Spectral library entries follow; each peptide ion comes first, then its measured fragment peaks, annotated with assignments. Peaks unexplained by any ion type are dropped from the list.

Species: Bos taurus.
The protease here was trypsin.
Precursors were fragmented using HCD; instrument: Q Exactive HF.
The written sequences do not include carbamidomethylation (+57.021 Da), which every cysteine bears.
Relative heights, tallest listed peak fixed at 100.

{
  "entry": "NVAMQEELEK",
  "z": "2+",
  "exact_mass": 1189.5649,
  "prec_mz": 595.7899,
  "mz_array": [147.113, 186.124, 214.118, 285.156, 586.786, 647.317, 775.385, 906.420, 977.462],
  "intensity_array": [19, 100, 37, 18, 10, 10, 11, 26, 88],
  "assignment": ["y1", "a2", "b2", "b3", "p-H2O(2+)", "y5", "y6", "y7", "y8"]
}
Probability correct: 99%